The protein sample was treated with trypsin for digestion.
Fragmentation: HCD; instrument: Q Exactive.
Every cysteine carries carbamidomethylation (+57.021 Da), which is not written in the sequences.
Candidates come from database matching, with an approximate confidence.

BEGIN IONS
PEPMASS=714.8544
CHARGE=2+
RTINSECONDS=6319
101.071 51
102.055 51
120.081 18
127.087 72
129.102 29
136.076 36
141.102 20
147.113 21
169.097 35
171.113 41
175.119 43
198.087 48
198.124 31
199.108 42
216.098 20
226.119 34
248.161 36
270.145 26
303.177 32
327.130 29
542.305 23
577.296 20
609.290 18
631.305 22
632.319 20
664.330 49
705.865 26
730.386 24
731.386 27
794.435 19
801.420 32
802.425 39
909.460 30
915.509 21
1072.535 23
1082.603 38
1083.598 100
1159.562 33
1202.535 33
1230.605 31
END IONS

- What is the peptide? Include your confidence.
  TPASYDYNVAVTK - 99%

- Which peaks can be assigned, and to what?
  y1-H2O 129.102, immonium Y 136.076, y1 147.113, a2 171.113, b2 199.108, y2 248.161, b3 270.145, y12 2+ 664.330, y7 794.435, y8 909.460, y9 1072.535, y10 1159.562, y11 1230.605

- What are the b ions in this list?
  b2 and b3.